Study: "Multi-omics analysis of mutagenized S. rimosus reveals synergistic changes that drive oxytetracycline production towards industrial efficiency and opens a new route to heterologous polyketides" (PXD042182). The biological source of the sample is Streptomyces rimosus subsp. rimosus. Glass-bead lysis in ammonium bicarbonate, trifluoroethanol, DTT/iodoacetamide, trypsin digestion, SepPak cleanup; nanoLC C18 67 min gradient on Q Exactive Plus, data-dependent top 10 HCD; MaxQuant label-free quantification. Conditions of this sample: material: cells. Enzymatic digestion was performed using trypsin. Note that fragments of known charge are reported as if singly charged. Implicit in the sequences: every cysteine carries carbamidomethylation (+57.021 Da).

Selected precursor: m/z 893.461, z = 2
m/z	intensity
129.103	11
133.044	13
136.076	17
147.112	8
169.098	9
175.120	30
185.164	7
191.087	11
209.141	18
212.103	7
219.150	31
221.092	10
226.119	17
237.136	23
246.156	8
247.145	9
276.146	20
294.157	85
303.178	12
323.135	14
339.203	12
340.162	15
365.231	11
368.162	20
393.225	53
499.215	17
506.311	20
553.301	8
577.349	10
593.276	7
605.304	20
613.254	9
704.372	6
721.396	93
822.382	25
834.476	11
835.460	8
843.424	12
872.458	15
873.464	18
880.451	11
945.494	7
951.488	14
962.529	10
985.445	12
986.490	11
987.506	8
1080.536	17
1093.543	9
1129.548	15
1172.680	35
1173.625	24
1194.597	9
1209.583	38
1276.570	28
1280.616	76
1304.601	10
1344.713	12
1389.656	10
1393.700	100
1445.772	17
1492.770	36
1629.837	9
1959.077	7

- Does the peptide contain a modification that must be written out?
  None.

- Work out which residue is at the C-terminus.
  Arginine, written R.

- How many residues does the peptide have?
  The peptide has 17 residues.

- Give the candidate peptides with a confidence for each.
  GVHVLAEEATALYEGAR
Match probability: 0.99

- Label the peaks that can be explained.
  1393.700 y13
294.157 b3
1280.616 y12
393.225 b4
1209.583 y11
1492.770 y14
175.120 y1
1173.625 b12-H2O
237.136 int(VH)
276.146 b3-H2O
506.311 b5
209.141 int(VH-CO)
1080.536 y10
136.076 immonium Y
951.488 y9
303.178 y3
129.103 a2
365.231 a4
880.451 y8
577.349 b6
1629.837 y15
246.156 y2

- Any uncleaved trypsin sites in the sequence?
  No missed sites.

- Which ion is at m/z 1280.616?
  The ion y12 accounts for m/z 1280.616: the last 12 residues (AEEATALYEGAR), charge 1+.

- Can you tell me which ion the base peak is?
  The m/z 1393.700 peak is y13, meaning the last 13 residues (LAEEATALYEGAR), charge 1+.